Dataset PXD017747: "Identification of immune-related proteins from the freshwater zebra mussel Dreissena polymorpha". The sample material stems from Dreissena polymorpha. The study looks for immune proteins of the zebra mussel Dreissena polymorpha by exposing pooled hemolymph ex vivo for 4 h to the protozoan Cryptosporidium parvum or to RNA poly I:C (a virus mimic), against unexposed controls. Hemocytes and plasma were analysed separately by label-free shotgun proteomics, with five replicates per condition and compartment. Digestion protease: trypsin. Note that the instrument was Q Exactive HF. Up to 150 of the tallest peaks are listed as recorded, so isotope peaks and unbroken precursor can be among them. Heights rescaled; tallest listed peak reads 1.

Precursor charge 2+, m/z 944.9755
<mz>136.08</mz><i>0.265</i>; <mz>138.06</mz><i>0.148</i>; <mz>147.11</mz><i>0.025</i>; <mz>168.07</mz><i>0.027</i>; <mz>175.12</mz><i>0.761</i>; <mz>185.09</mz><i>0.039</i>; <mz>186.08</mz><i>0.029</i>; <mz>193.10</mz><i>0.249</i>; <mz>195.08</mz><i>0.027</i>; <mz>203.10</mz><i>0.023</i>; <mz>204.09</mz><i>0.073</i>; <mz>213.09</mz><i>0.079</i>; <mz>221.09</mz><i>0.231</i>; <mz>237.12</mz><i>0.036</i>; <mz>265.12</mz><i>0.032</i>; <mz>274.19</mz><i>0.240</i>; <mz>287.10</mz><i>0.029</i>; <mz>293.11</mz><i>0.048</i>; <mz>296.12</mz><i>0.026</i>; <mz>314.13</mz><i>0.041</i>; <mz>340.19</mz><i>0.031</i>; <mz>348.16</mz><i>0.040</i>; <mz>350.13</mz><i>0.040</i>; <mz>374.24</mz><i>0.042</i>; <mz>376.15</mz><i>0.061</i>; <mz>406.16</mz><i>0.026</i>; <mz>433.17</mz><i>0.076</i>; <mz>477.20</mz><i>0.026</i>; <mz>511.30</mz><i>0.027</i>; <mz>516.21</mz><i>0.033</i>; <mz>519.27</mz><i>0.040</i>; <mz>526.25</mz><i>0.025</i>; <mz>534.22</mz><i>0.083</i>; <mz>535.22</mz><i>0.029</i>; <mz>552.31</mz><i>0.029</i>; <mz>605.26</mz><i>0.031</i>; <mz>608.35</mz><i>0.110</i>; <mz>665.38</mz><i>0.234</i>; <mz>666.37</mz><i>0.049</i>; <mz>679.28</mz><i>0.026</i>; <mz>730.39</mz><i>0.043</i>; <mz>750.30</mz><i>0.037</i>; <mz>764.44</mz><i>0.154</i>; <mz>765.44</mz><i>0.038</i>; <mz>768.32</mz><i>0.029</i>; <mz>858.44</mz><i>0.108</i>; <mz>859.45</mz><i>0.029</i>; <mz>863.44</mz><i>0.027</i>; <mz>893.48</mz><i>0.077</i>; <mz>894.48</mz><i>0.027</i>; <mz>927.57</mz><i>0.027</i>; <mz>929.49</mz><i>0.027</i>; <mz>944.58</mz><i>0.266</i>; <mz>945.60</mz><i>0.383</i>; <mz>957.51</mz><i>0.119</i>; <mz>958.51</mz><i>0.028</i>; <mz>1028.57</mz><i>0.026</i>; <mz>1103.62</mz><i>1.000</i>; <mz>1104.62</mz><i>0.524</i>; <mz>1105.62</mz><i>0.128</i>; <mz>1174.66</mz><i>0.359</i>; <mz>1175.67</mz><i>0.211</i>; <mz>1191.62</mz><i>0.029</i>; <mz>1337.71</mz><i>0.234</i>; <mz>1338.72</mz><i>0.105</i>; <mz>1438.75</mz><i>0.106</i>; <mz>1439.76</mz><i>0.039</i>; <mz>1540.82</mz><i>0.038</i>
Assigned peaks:
| m/z | ion |
|---|---|
| 147.11 | y1+ +K |
| 374.24 | y3+ +QV |
| 511.30 | y4+ +H |
| 608.35 | y5+ +P |
| 665.38 | y6+ +G |
| 764.44 | y7+ +V |
| 893.48 | y8+ +E |
| 1103.62 | y10+ +PL |
| 552.31 | y10++ |
| 1174.66 | y11+ +A |
| 1337.71 | y12+ +Y |
| 1438.75 | y13+ +T |
| 221.09 | b2+ +GY |
| 350.13 | b3+ +E |
| 433.17 | b4-H2O+ |
| 534.22 | b5-H2O+ |
| 768.32 | b7-H2O+ |
| 193.10 | a2+ |
| 185.09 | internal TT-H2O |
| 203.10 | internal TT |
| 237.12 | internal TY-CO |
| 265.12 | internal TY |
| 293.11 | internal YE |
| 340.19 | internal PLE |
| 136.08 | immonium Y |
| 535.22 | b5-H2O+ M+1 |
| 765.44 | y7+ M+1 |
| 1104.62 | y10+ M+1 |
| 1105.62 | y10+ M+2 |
| 1175.67 | y11+ M+1 |
| 1338.72 | y12+ M+1 |
| 1439.76 | y13+ M+1 |
Top hit: GYETTYAPLEVGPHQVK
Probability: 99%
Precursor error: -0.1 ppm
Cleavages seen: 13 of 16
Species: Dreissena polymorpha
Neutral mass: 1887.936 Da